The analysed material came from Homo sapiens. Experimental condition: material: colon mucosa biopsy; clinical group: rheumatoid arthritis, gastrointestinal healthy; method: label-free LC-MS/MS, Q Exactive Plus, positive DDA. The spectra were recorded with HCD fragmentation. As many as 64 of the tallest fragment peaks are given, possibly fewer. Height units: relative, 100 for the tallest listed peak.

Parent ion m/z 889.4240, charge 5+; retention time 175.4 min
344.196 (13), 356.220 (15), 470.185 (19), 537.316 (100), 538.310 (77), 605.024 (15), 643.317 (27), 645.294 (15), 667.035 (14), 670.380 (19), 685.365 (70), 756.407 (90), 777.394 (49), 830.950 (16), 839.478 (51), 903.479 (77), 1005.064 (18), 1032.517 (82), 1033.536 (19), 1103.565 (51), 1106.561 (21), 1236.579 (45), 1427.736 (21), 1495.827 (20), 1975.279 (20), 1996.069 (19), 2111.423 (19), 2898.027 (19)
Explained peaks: y5 (685.37), y6 (756.41), y7 (903.48), y8 (1032.52), y9 (1103.57), y12 (1427.74), b4 (470.19), y19-NH3^2 (1106.56)
Plausible peptides:
* EDPQGDAAQKTDTSHHDQDHPTFNKITPNLAEFAFSLYR as its M+1 isotope [0.55]
Measured neutral mass: 4442.084 Da (M+1 peak)